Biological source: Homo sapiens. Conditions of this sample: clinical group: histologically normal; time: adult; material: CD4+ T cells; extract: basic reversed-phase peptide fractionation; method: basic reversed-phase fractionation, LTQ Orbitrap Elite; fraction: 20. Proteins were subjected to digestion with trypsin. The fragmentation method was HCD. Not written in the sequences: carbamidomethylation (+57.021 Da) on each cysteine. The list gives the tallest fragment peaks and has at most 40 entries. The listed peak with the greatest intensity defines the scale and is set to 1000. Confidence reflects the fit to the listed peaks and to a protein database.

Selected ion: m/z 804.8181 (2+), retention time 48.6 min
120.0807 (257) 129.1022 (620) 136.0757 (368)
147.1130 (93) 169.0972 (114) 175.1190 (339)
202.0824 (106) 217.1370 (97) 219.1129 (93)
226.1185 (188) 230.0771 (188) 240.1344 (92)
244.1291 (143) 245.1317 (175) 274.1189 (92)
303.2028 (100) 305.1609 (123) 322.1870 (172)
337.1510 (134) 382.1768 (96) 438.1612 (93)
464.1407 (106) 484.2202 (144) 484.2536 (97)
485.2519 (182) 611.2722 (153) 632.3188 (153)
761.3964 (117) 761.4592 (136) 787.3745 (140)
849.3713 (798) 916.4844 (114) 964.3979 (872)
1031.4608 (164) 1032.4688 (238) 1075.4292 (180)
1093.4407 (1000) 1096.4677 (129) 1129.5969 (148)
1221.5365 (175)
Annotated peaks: 175.1190 (y1 +R), 322.1870 (y2 +F), 485.2519 (y3 +Y), 632.3188 (y4 +F), 849.3713 (y6 +GC), 964.3979 (y7 +D), 1093.4407 (y8 +E), 1221.5365 (y9 +K), 611.2722 (y9^2), 305.1609 (y2-NH3), 1075.4292 (y8-H2O), 202.0824 (internal-ND-CO), 230.0771 (internal-ND), 244.1291 (internal-DK), 120.0807 (imm(F)), 136.0757 (imm(Y))
Ranking:
1. [Carbamyl]-DNDKEDGCFYFR, 90%
Mods: carbamylation on the N-terminus
Mass error: -5.9 ppm
Bonds covered: 8 of 11
Protein match: Structural maintenance of chromosomes flexible hinge domain-containing protein 1 (SMCHD1, A6NHR9)
Location: 1438-1449
Species: Homo sapiens
Observed mass: 1607.622 Da